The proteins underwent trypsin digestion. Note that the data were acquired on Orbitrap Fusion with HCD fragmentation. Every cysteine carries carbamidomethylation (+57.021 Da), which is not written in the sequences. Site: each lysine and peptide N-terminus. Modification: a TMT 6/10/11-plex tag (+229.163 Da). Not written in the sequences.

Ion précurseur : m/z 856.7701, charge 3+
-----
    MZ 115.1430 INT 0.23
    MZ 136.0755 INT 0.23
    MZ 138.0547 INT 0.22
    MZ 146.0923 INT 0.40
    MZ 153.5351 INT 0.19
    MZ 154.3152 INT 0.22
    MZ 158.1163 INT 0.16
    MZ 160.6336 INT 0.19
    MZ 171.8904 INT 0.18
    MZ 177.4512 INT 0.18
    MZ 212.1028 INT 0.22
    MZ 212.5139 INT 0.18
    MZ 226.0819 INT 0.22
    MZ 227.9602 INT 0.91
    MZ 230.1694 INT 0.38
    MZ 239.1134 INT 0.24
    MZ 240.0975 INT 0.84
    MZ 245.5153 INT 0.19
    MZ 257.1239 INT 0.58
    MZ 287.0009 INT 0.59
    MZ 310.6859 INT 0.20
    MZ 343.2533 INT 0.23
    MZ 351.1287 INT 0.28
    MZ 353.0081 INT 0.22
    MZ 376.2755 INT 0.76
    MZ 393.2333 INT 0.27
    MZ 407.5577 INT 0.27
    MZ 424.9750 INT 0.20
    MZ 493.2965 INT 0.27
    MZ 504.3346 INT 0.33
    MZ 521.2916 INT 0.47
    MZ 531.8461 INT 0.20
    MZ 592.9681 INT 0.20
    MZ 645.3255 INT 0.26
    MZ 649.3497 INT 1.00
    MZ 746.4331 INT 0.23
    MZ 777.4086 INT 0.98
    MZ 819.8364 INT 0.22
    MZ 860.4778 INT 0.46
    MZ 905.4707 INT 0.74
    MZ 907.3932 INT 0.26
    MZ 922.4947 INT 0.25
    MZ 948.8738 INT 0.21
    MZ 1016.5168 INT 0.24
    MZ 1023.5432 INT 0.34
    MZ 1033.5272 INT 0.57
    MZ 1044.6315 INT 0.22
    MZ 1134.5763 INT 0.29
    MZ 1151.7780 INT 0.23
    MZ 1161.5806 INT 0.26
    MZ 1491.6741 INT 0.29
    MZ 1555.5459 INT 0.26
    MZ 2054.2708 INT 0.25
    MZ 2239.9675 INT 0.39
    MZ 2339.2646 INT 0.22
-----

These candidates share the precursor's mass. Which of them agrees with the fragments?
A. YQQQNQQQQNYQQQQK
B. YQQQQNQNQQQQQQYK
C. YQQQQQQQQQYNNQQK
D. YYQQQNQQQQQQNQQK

C
Matching the b and y ions to the spectrum gives 6 for A, 6 for B, 12 for C and 4 for D.

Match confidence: 99%
Assigned peaks:
376.2755	y1
504.3346	y2
746.4331	y4
860.4778	y5
1023.5432	y6
393.2333	b1
521.2916	b2
649.3497	b3
777.4086	b4
905.4707	b5
1033.5272	b6
1161.5806	b7
1134.5763	y7-NH3
493.2965	a2
136.0755	immonium Y
230.1694	cleaved tag